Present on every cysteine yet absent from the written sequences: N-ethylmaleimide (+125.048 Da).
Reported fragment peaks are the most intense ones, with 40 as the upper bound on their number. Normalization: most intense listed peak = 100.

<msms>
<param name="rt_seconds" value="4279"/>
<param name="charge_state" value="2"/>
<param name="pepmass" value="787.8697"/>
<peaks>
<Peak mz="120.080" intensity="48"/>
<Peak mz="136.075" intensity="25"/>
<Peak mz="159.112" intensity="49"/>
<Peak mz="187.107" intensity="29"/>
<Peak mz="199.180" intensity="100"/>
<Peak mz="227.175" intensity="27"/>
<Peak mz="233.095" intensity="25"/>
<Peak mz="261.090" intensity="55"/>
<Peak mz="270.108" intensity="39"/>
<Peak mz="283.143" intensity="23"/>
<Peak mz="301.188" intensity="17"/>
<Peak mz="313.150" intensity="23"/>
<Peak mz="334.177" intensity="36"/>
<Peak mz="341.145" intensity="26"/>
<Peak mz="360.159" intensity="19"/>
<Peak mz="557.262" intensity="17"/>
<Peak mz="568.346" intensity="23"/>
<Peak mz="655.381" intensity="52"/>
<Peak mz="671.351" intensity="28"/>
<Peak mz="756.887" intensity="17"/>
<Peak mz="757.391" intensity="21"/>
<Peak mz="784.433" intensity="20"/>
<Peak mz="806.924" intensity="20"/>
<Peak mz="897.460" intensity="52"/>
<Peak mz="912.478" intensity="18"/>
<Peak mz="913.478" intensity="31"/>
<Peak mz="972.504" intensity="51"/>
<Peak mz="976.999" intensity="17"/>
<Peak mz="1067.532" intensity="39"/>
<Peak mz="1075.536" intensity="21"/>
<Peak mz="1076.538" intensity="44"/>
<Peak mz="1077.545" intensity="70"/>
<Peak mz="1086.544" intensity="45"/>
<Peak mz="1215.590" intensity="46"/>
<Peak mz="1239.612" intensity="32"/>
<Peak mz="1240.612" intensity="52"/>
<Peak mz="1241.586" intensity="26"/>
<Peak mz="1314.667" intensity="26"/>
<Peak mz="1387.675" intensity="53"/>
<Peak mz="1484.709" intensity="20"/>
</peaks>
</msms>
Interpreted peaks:
301.188,y3
568.346,y6
655.381,y7
972.504,y9
1086.544,y10
1215.590,y11
1314.667,y12
261.090,b2
360.159,b3
233.095,a2
Plausible peptides:
* MEVENWMSGPLGPK 99%
Mods: none; Chemical formula: C69H107N17O21S2; Theoretical neutral mass: 1573.7269 Da; Precursor mass error: -1.3 ppm; Intensity explained: 26%; Bond coverage: 7 of 13; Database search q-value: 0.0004; Precursor neutral mass: 1573.725 Da; Stretches of unproven order: M1-E2, W6-M7, G9-L11, G12-K14

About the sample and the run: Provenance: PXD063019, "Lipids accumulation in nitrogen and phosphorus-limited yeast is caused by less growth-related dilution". Organisms in this study: Yarrowia lipolytica and Rhodotorula toruloides. Recorded for this sample: strain: IFO0880; material: cells; method: label-free data-dependent acquisition, Orbitrap Fusion Lumos. Protein cleavage by trypsin. MS2 fragmentation method: HCD.